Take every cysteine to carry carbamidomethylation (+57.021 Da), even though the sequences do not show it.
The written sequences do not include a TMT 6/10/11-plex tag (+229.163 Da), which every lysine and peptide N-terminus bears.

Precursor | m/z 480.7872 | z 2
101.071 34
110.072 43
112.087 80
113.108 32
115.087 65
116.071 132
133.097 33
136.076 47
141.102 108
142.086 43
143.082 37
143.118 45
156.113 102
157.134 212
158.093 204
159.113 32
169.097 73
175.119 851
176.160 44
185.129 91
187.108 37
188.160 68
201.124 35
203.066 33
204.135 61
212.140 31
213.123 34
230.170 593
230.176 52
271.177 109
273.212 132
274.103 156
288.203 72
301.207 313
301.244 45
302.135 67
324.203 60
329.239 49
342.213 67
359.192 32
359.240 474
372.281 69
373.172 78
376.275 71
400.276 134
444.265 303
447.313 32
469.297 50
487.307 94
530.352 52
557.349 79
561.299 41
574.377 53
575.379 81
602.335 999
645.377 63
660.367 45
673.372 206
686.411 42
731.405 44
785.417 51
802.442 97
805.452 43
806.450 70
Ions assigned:
175.119: y1 +R
288.203: y2 +I
359.240: y3 +A
561.299: y5 +SD
660.367: y6 +V
301.207: b1 +A
400.276: b2 +V
487.307: b3 +S
602.335: b4 +D
673.372: b5 +A
158.093: y1-NH3
271.177: y2-NH3
342.213: y3-NH3
469.297: b3-H2O
273.212: a1
372.281: a2
645.377: a5
157.134: int. AI-CO
159.113: int. VS-CO
169.097: int. VS-H2O
185.129: int. AI
187.108: int. VS
203.066: int. SD
274.103: int. SDA
302.135: int. VSD
373.172: int. VSDA
112.087: imm(R-NH3)
230.170: whole tag
Proposed peptide: AVSDAIR (99%)
Formula: C38[13C]4H74N11[15N]O13; Error: -0.5 ppm; Intensity explained: 70%; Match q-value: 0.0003; Source protein: T-complex protein 1 subunit delta (CCT4, Q9VK69); Precursor neutral mass: 959.560 Da; Stretches of unproven order: none

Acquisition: Material from Drosophila melanogaster was analysed. Sample conditions: material: whole embryos; time: 3-5 h after egg laying (post-MZT); extract: iPOND streptavidin pull-down of EdU-labelled nascent chromatin; multiplexed conditions: EdU pulse and thymidine chase replicates. Protease for the digest: trypsin. Fragmentation: HCD.